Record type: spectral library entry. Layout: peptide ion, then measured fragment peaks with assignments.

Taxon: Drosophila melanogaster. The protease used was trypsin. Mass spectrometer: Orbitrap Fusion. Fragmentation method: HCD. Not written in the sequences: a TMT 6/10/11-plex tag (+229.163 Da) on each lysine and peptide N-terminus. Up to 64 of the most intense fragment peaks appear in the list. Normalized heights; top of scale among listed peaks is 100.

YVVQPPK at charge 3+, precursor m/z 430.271
175.119 3
176.159 2
180.113 1
181.097 2
188.159 1
208.108 1
209.092 1
230.170 31 whole tag
232.657 3
237.167 9 y2^2
248.180 1
285.694 8 y3^2
316.198 1
330.269 1
331.253 1
343.253 1
359.248 1 y1-NH3
365.238 12 a1
376.275 46 y1
392.230 1
392.249 2
393.232 59 b1
456.337 2
464.306 19 a2
472.324 1
473.327 86 y2
491.298 2
491.317 3
492.301 100 b2
552.370 2 y3-H2O
563.374 8 a3
570.380 24 y3
591.369 43 b3
608.396 9
681.412 6 y4-NH3
691.432 3 a4
719.428 8 b4
Assignment confidence: 99%

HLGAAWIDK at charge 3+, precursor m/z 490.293
132.081 8
159.091 100 imm(W)
170.060 6
170.120 3
173.149 2
175.156 2
176.159 4
184.118 2 b1^2
187.086 10
226.118 2
226.662 2
227.154 2
230.128 5 AW-CO internal
230.170 42 whole tag
240.660 7 b2^2
248.180 2
255.149 6
258.123 5 AW internal
269.170 49 b3^2
272.175 10
278.686 2
290.691 9
301.243 2
304.689 44 b4^2
326.210 2
329.238 9
336.715 3
339.233 6 a1
340.207 13 b5^2
367.228 50 b1
374.718 2
375.271 2
376.275 90 y1
387.223 3 y4-NH3^2
410.244 2
411.252 6
419.249 4
433.247 3 b6^2
442.322 8
447.312 11
452.318 3 a2
473.291 4 y2-H2O
480.312 20 b2
501.286 3
501.796 3
537.334 40 b3
556.365 13
558.344 3
573.391 6
575.371 5
580.376 20 a4
586.375 2 y3-H2O
604.386 76 y3
608.371 84 b4
651.413 18 a5
656.428 6
672.423 18
679.408 93 b5
684.423 15
736.429 6
790.465 13 y4
837.492 10 a6
861.503 2 y5
865.487 10 b6
Assignment confidence: 99%

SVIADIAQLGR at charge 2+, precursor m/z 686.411
158.092 7 y1-NH3
172.108 2 AQ-CO internal
173.149 2
175.119 20 y1
176.159 4
186.152 3
187.071 2 AD internal
188.159 5
200.103 5 AQ internal
214.154 2 QL-CO internal
215.113 7 y2-NH3
230.170 40 whole tag
232.140 5 y2
242.149 2 QL internal
289.207 10 a1
300.155 5 IAD internal
313.186 5 IAQ internal
317.201 34 b1
328.197 9 y3-NH3
343.253 2
345.223 6 y3
358.212 3
359.027 2
361.024 2
371.191 2 ADIA internal
376.275 5
388.275 14 a2
398.259 3 b2-H2O
414.754 7
416.270 33 b2
438.245 2
450.272 4
456.255 3 y4-NH3
473.281 3 y4
499.250 2
501.359 5 a3
529.353 23 b3
544.319 8 y5
600.391 13 b4
640.377 2 y6-NH3
643.433 3
657.403 85 y6
671.405 2
677.405 6 precursor-H2O^2
714.415 3
715.417 100 b5
755.403 2 y7-NH3
772.430 12 y7
800.506 2 a6
828.501 25 b6
843.466 24 y8
899.538 28 b7
916.565 4
956.550 25 y9
999.600 3 a8
1027.596 15 b8
1055.618 16 y10
1140.681 2 b9
1142.650 18
1196.665 4
1199.672 4
1213.687 25
1214.687 50
1216.693 46
Assignment confidence: 99%

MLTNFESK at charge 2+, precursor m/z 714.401
120.081 5 imm(F)
136.075 6
173.149 4
175.119 8
176.159 7
186.153 4
188.159 7
201.087 3
226.118 4
229.166 4
230.170 100 whole tag
244.092 4
248.180 12
275.650 3
298.652 8
333.215 19 a1
334.171 13
344.212 4
358.228 5
361.210 41 b1
367.228 5
376.275 31 y1
383.705 7
419.224 6
446.299 7 a2
463.307 27 y2
474.293 22 b2
481.271 4
483.744 7
489.359 3
528.332 4
575.341 13 b3
592.348 15 y3
596.298 12
616.386 3
617.325 4
658.407 7
667.335 15
683.463 7
689.384 15 b4
692.386 3
705.392 4 precursor-H2O^2
705.887 8 precursor-NH3^2
716.394 3
739.417 13 y4
744.443 5
766.403 6
769.406 4
808.457 7 a5
836.454 10 b5
837.442 5
853.460 14 y5
937.501 4 a6
954.509 18 y6
965.494 14 b6
1052.526 5 b7
1067.590 19 y7
1070.536 5
1198.631 9
1252.648 6
1255.649 5
1269.667 19
1270.667 35
1272.675 22
Assignment confidence: 99%

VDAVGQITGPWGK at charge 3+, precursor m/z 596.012
120.080 14
125.071 6
136.075 5
155.081 11 GP internal
159.091 13 imm(W)
166.086 9
175.118 10
186.087 20 GQ internal
188.159 4
197.128 6 IT-H2O internal
215.138 4 IT internal
230.169 49 whole tag
237.122 4
248.180 8
254.149 6
256.144 15 PW-CO internal
284.138 6 PW internal
301.242 5 a1
301.678 7 y3-NH3^2
329.237 9 b1
336.199 5
341.160 4 GPW internal
343.253 7
358.717 17 y4^2
376.274 36 y1
433.295 100 y2
442.321 4
444.264 31 b2
447.311 4
454.795 3
473.327 7
487.306 5 a3
492.965 4
511.338 4
515.301 51 b3
523.342 6
539.848 17
561.369 4
575.367 36
577.353 9
586.374 8 a4
592.293 6
610.885 48
614.369 61 b4
619.374 51 y3
646.404 15
659.388 4
671.390 31 b5
688.417 19
690.438 6
705.378 6
710.433 4
716.427 38 y4
767.453 4
771.453 19 a6
773.448 32 y5
799.449 93 b6
816.465 4
817.466 5
874.495 20 y6
912.533 12 b7
1013.578 5 b8
1014.585 6 b8 M+1
1070.601 5 b9
Assignment confidence: 99%